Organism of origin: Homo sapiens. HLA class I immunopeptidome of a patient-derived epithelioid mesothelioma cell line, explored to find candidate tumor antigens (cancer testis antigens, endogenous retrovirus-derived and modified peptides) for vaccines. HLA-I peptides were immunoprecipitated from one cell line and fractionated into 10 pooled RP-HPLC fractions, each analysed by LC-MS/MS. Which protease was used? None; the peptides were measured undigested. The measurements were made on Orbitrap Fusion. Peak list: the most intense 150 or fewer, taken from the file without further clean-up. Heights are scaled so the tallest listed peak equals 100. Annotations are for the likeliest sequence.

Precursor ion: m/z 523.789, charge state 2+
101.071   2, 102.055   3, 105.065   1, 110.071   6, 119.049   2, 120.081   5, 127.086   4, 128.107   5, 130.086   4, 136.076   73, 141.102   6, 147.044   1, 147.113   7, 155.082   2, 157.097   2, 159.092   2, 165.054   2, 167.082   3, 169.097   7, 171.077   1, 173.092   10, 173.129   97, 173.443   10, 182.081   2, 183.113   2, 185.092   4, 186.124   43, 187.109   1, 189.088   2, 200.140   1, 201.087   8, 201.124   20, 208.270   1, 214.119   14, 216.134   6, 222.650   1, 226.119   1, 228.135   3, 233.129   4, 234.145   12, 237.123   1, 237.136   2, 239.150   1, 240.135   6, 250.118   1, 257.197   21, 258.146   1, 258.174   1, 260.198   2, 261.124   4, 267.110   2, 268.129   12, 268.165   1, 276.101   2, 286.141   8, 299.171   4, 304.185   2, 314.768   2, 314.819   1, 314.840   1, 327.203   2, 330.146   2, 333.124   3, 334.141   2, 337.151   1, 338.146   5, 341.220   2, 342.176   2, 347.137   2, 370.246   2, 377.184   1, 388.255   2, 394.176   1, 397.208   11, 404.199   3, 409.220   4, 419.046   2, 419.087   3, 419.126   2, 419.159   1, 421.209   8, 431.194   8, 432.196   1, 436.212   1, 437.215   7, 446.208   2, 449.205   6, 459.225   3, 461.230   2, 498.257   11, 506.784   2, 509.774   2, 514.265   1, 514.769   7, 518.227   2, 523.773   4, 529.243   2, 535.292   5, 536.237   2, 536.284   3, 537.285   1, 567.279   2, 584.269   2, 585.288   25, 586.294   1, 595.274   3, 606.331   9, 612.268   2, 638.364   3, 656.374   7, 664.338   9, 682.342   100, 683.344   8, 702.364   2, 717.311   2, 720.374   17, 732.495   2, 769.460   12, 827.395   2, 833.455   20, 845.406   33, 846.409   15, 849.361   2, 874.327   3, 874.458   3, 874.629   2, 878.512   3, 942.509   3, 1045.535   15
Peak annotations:
y2: 260.198
y3: 388.255
y4: 535.292
y5: 606.331
y6: 720.374
y7: 833.455
b2: 214.119
b3: 327.203
y3-18: 370.246
y6-64: 656.374
y7-64: 769.460
a2: 186.124
Imm-Q: 101.071
Top hit: NVINAM[Oxidation]QKI - 0.90
Modifications: oxidation on M6 | Formula: C44H79N13O14S | Bonds covered: 6 of 8 | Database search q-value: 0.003 | Residues whose order the peaks leave open: N1-V2, K8-I9
Likely co-fragmented peptide: SIYPSTYSK/2 at m/z 523.26, with y1 147.113, b2 201.124, y2 234.145, y3 397.208, y4 498.257, y5 585.288, y6 682.342, y7 845.406